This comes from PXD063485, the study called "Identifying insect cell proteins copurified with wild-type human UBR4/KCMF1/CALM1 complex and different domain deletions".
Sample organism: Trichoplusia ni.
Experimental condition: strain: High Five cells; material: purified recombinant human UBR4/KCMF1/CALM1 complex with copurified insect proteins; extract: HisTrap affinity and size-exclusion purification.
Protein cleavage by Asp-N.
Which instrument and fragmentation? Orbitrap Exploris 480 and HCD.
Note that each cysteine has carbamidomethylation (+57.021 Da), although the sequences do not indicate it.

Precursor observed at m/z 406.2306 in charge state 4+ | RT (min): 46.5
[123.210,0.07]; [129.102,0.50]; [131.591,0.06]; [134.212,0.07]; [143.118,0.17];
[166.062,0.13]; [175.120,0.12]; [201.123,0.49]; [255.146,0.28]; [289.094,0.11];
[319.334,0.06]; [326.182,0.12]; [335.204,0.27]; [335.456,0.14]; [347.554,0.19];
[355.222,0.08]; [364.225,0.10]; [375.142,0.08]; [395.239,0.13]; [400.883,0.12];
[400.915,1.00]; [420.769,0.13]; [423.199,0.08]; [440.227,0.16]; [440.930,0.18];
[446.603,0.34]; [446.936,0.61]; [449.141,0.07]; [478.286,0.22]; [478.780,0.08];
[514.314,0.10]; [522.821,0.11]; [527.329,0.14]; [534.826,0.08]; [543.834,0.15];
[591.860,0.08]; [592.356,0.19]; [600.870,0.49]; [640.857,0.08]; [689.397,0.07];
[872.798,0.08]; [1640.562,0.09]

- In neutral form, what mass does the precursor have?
  1620.893 Da = 4 × (m/z − 1.00728).

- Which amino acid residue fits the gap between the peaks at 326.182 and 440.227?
  A gap of 114.045 fits asparagine (N), residue mass 114.043.

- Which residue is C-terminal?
  The residue is valine (V).

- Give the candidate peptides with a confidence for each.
  DLKNKKLDLNNAHV (high)

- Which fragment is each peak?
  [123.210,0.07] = ?; [129.102,0.50] = ?; [131.591,0.06] = ?; [134.212,0.07] = ?; [143.118,0.17] = ?;
[166.062,0.13] = ?; [175.120,0.12] = ?; [201.123,0.49] = a2; [255.146,0.28] = y2; [289.094,0.11] = ?;
[319.334,0.06] = ?; [326.182,0.12] = y3; [335.204,0.27] = ?; [335.456,0.14] = ?; [347.554,0.19] = ?;
[355.222,0.08] = b6-H2O 2+; [364.225,0.10] = b6 2+; [375.142,0.08] = ?; [395.239,0.13] = ?; [400.883,0.12] = ?;
[400.915,1.00] = ?; [420.769,0.13] = b7 2+; [423.199,0.08] = y4-NH3; [440.227,0.16] = y4; [440.930,0.18] = ?;
[446.603,0.34] = ?; [446.936,0.61] = ?; [449.141,0.07] = ?; [478.286,0.22] = b8 2+; [478.780,0.08] = ?;
[514.314,0.10] = ?; [522.821,0.11] = ?; [527.329,0.14] = ?; [534.826,0.08] = b9 2+; [543.834,0.15] = ?;
[591.860,0.08] = ?; [592.356,0.19] = ?; [600.870,0.49] = ?; [640.857,0.08] = ?; [689.397,0.07] = ?;
[872.798,0.08] = ?; [1640.562,0.09] = ?

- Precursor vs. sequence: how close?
  The calculated m/z equals 406.2310; accordingly, the error equals -0.9 ppm.